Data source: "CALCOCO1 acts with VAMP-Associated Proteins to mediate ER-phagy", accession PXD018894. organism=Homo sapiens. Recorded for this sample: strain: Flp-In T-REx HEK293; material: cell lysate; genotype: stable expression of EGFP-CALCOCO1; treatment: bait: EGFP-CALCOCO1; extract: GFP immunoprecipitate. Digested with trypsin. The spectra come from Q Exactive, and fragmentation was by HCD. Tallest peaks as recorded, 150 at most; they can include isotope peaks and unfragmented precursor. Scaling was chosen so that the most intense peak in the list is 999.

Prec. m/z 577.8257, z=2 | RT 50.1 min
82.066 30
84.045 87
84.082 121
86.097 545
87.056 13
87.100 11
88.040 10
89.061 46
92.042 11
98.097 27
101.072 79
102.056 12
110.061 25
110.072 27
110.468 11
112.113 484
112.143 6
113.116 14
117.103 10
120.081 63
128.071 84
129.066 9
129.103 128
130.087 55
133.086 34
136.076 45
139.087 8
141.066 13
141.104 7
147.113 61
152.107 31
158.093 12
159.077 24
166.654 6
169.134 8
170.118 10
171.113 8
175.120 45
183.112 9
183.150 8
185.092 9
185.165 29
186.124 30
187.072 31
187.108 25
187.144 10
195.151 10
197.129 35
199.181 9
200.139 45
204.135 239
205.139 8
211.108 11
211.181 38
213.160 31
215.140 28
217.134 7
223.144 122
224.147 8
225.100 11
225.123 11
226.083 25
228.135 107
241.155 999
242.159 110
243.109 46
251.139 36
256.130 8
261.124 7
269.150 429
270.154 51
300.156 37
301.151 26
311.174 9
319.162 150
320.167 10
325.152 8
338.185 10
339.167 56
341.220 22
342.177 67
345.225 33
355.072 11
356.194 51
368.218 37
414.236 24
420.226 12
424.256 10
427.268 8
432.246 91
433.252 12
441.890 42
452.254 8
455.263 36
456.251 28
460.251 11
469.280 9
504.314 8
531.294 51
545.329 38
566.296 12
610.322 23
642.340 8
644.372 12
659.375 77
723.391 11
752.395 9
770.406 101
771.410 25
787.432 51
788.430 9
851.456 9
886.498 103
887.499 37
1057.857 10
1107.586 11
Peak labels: 84.045 imm(E-H2O), 84.082 imm(K-NH3), 86.097 imm(L/I), 87.056 imm(N), 87.100 imm(L/I) 13C, 88.040 imm(D), 101.072 imm(Q), 102.056 imm(E), 128.071 a1, 129.103 y1-H2O, 130.087 y1-NH3, 147.113 y1, 185.165 internal-LV-CO, 186.124 y2-H2O, 187.108 y2-NH3, 200.139 internal-VQ-CO, 204.135 y2, 205.139 y2 13C, 213.160 internal-LV, 228.135 internal-VQ, 241.155 a2, 242.159 a2 13C, 243.109 internal-QN, 251.139 b2-H2O, 269.150 b2, 270.154 b2 13C, 301.151 y3-H2O, 319.162 y3, 320.167 y3 13C, 341.220 internal-LVQ, 342.177 internal-VQN, 356.194 internal-QNL, 368.218 b3, 414.236 y4-H2O, 432.246 y4, 433.252 y4 13C, 455.263 internal-LVQN, 469.280 internal-QNLL, 545.329 y5, 610.322 b5, 642.340 y6-NH3, 659.375 y6, 770.406 y7-NH3, 771.410 y7-NH3 13C, 787.432 y7, 788.430 y7 13C, 886.498 y8, 887.499 y8 13C
Call: [Delta:H(2)C(2)]-ELVQNLLDGK - probable
PTMs: an acetaldehyde adduct on the N-terminus
Calculated monoisotopic mass: 1153.6343 Da
Precursor mass error: +2.2 ppm
Matched intensity: 71%
Bond coverage: 8 of 9
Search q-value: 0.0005
Protein match: Transcription initiation factor TFIID subunit 4 (TAF4, O00268)
Location: 622-631
Organism: Homo sapiens
Precursor neutral mass: 1153.637 Da
Order not fixed by the main ion series: E1-L2